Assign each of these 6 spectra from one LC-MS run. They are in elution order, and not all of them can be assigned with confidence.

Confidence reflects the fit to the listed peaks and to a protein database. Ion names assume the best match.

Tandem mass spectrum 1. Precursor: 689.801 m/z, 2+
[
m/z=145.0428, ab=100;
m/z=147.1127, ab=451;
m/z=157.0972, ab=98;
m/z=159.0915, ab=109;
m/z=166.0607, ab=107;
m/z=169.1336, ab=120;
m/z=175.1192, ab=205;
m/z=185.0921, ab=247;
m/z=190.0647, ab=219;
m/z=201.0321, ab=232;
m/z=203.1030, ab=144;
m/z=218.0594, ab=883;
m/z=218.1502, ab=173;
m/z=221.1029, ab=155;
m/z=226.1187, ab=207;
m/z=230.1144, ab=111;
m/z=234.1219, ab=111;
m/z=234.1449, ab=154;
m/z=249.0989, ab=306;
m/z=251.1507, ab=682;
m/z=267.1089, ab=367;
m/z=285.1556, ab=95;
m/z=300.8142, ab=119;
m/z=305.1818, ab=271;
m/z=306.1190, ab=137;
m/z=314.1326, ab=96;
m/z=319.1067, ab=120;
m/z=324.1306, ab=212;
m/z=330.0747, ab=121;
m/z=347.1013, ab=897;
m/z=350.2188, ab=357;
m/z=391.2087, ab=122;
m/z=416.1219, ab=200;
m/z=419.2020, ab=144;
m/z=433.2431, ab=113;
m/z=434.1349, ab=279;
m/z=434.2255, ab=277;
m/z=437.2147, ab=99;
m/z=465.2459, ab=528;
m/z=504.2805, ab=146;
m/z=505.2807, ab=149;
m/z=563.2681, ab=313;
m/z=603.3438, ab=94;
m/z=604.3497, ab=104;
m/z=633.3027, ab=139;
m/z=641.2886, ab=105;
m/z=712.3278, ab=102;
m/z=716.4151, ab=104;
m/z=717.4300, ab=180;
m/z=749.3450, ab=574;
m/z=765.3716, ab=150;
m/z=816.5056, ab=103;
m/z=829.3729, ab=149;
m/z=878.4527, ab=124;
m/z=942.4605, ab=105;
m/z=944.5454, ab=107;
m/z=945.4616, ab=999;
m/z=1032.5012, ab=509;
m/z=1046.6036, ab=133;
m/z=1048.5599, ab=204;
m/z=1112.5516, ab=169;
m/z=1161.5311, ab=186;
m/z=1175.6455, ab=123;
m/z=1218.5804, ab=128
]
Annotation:
mz,ion
147.1127,y1
157.0972,int SP-CO
159.0915,W immonium
185.0921,int SP
190.0647,a2
218.0594,b2
234.1449,y2
305.1818,y3
314.1326,int ESP
319.1067,a3
347.1013,b3
416.1219,b4-H2O
434.1349,b4
434.2255,y4
563.2681,y5
641.2886,int PVWEE
712.3278,int PVWEEA
749.3450,y6
945.4616,y8
1032.5012,y9
1161.5311,y10
Putative peptide: C[+57.0215]GESPVWEEASK [secure, 99%]
Calculated mass: 1377.5871 Da
Cleavages seen: 9 of 11
Source protein: Regucalcin (Rgn, Q03336)
Position in protein: 16-27
Observed mass: 1377.587 Da
Likely interfering peptide: EHGLIFM[+15.9949]ETSAK/2 at m/z 689.84, with y2 218.1502, b2 267.1089, b3 324.1306, b4 437.2147, y7 829.3729, y8 942.4605

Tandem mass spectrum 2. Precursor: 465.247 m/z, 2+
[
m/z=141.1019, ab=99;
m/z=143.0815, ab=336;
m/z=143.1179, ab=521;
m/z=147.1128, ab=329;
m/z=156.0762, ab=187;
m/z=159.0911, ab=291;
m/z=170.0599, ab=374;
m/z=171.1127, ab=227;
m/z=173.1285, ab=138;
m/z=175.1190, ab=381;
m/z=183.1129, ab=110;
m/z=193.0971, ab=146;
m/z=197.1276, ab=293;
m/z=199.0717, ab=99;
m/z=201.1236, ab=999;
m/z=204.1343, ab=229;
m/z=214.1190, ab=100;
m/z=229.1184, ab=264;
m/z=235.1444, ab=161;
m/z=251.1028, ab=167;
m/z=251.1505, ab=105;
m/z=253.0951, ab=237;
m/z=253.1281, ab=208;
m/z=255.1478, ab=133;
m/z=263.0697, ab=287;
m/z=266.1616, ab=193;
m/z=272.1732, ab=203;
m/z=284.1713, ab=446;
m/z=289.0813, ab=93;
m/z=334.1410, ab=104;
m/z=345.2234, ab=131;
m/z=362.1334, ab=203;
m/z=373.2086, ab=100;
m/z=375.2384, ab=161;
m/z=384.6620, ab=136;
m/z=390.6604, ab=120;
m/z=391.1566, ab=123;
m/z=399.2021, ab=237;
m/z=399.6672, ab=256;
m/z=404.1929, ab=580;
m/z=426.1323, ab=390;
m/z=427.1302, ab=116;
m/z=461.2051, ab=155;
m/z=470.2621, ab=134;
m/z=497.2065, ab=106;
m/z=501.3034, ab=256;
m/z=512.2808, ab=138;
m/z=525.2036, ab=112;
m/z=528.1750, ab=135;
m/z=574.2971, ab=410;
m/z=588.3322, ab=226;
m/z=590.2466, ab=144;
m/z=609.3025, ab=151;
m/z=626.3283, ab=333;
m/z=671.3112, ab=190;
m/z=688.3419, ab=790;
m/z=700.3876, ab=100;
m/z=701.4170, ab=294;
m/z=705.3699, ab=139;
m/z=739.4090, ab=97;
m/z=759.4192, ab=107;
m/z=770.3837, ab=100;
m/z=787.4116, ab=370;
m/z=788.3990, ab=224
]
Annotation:
mz,ion
143.0815,b2
175.1190,y1
214.1190,b3
253.1281,b4-H2O
770.3837,y8-NH3
787.4116,y8
Putative peptide: AAAGAAREGR [uncertain, 55%]
Observed mass: 928.479 Da
Likely interfering peptide: M[+15.9949]DYVEINIDHK/3 at m/z 464.89, with y1 147.1128, b2 263.0697, y2 284.1713, y3 399.2021, b3 426.1323, y4 512.2808, b4 525.2036, y5 626.3283, y6 739.4090

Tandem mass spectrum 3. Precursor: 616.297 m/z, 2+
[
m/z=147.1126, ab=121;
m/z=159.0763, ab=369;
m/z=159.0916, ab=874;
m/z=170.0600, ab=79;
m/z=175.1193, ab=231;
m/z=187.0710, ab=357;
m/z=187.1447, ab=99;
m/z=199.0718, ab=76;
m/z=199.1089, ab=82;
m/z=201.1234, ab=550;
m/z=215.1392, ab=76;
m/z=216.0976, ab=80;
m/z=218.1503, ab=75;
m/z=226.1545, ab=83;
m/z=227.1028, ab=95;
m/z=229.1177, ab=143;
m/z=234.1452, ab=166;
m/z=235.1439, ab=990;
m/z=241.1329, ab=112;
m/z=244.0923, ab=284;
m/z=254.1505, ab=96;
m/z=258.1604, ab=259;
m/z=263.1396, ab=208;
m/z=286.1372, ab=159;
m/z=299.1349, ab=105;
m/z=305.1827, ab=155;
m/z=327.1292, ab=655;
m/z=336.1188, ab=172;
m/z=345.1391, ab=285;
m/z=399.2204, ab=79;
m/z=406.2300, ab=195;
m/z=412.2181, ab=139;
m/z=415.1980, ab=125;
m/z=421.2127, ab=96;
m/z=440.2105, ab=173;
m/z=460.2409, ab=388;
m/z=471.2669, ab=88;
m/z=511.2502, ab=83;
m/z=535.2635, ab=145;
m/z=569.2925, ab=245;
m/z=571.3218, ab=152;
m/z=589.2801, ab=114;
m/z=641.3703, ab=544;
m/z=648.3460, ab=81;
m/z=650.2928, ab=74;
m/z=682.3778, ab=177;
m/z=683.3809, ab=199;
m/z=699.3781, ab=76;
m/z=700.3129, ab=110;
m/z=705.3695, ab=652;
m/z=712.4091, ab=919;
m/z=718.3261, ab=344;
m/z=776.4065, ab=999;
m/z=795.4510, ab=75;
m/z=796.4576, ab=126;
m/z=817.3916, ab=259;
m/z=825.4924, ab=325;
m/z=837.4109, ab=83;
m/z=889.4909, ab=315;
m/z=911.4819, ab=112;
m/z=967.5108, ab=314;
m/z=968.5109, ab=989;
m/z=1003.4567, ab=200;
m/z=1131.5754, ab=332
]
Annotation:
mz,ion
147.1126,y1
159.0916,W immonium
201.1234,a2
229.1177,b2
234.1452,y2
286.1372,y5-H2O^2
415.1980,b3
460.2409,y4
589.2801,y5
700.3129,y6-H2O
718.3261,y6
817.3916,y7
1003.4567,y8
Putative peptide: DIWVEEPESK [secure, 99%]
Calculated mass: 1230.5768 Da
Cleavages seen: 7 of 9
Source protein: Amine oxidase [flavin-containing] A (Maoa, P21396)
Position in protein: 470-479
Observed mass: 1230.579 Da
Likely interfering peptide: VYGDIIYTSAK/2 at m/z 615.32, with y2 218.1503, b2 263.1396, y3 305.1827, y4 406.2300, y5 569.2925, y6 682.3778, y9 967.5108

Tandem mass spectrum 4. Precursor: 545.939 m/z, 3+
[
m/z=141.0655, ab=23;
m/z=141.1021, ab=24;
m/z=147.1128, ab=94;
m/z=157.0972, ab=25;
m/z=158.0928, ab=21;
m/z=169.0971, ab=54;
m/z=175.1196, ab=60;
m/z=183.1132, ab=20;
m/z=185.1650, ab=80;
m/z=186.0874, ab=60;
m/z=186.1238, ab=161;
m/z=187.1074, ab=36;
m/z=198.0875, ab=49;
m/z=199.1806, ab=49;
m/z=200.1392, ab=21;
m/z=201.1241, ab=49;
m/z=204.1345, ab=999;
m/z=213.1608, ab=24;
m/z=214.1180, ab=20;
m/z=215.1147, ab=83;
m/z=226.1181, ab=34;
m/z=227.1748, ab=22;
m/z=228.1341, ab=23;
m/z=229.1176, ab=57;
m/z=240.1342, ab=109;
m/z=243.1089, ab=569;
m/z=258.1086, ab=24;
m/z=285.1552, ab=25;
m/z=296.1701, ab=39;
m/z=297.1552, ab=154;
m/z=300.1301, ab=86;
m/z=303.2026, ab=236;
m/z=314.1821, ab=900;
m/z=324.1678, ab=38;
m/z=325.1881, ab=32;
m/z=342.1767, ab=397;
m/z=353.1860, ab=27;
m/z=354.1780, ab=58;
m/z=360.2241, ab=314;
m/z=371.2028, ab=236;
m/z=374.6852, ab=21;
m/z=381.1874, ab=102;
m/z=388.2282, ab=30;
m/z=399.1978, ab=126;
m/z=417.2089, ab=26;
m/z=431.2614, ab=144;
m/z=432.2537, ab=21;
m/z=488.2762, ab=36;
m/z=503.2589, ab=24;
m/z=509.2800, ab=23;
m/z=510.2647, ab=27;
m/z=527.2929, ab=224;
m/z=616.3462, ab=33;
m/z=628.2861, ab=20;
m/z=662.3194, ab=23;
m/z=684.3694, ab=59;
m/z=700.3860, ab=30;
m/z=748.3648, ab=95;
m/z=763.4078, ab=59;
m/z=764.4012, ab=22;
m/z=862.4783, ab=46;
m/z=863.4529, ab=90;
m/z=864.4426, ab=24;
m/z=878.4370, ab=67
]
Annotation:
mz,ion
147.1128,y1
186.1238,y2-H2O
187.1074,y2-NH3
204.1345,y2
258.1086,b2
353.1860,b3-H2O
374.6852,y7^2
684.3694,y7-CH4SO
748.3648,y7
Putative peptide: EQIEQFIPQM[+15.9949]TAGK [probable, 90%]
Calculated mass: 1634.7974 Da
Cleavages seen: 4 of 13
Source protein: Long-chain specific acyl-CoA dehydrogenase, mitochondrial (Acadl, P15650)
Position in protein: 152-165
Observed mass: 1634.795 Da
Likely interfering peptide: VEVFLDGGVR/2 at m/z 545.80, with y1 175.1196, b2 229.1176, y4 388.2282, y5 503.2589, y7 763.4078, y8 862.4783

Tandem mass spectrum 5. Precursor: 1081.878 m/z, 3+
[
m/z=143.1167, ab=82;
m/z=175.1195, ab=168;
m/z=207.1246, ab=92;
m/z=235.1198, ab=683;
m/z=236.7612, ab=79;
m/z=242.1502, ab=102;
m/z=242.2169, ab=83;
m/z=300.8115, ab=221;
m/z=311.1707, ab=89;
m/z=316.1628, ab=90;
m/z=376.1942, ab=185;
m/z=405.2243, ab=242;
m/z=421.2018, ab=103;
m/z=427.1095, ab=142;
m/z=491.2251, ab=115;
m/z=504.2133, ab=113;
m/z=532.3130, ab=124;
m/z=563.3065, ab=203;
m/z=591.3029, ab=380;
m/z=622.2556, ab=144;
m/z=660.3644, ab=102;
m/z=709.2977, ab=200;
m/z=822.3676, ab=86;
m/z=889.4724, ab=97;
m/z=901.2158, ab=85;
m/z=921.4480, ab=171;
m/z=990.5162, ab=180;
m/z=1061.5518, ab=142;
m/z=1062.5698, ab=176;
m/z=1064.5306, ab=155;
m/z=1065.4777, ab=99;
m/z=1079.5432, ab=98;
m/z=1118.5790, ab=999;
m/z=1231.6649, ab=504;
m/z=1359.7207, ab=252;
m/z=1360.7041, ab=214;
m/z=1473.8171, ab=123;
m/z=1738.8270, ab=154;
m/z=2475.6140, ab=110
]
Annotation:
mz,ion
143.1167,a2
207.1246,int PH-CO
235.1198,int PH
242.1502,int LQ
405.2243,b4
532.3130,y5
563.3065,a5
591.3029,b5
660.3644,y6
889.4724,y8
990.5162,y9
1061.5518,y10
1118.5790,y11
1231.6649,y12
1359.7207,y13
Putative peptide: GLPHWPQYDQKEEYLQIGATTQQSQGLK [probable, 90%]
Calculated mass: 3242.5996 Da
Cleavages seen: 10 of 27
Observed mass: 3242.612 Da

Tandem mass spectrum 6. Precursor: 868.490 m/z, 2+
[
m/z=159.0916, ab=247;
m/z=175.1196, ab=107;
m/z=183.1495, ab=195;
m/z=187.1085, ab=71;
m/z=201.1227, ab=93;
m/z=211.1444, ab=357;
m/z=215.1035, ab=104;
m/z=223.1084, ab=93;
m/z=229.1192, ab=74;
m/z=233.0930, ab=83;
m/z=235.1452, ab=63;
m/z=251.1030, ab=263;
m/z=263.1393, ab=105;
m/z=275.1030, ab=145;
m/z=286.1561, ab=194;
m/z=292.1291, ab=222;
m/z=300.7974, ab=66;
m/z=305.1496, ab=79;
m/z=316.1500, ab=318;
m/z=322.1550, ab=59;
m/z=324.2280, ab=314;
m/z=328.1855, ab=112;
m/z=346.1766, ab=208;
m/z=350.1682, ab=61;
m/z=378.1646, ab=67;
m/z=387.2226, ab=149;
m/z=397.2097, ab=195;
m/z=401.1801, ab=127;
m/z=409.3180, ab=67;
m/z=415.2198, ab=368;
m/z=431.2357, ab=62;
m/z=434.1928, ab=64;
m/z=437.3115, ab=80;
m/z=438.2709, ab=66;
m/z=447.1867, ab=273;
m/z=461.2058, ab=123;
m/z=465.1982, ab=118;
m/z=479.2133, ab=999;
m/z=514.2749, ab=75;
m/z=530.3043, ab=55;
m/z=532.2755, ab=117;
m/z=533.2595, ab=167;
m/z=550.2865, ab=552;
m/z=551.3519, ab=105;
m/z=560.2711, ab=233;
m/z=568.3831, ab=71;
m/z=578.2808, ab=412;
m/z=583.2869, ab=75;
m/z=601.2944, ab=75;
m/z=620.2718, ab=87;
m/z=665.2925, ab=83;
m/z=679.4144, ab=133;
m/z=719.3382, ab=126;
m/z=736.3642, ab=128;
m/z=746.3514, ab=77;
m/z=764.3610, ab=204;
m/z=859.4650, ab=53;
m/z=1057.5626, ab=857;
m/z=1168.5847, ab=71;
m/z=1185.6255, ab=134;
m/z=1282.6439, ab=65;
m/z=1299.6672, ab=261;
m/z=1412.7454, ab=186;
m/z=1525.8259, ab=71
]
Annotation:
mz,ion
175.1196,y1
183.1495,a2
211.1444,b2
324.2280,b3
409.3180,a4
431.2357,y4
437.3115,b4
438.2709,int PILN
530.3043,y5
551.3519,b5
679.4144,b6
859.4650,y8
1057.5626,y10
1168.5847,y11-NH3
1185.6255,y11
1282.6439,y12-NH3
1299.6672,y12
1412.7454,y13
1525.8259,y14
Putative peptide: LPILNQPTSEIVANAR [secure, 99%]
Calculated mass: 1734.9628 Da
Cleavages seen: 9 of 15
Observed mass: 1734.965 Da

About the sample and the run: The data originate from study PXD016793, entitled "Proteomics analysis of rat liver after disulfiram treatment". Species: Rattus norvegicus. Sample details: strain: Sprague-Dawley; material: liver; treatment: disulfiram; dose: 100 mg/kg body weight; medium: standard diet; time: 12 weeks. Proteins were cut into peptides with trypsin. MS2 spectra: HCD, acquired on Q Exactive.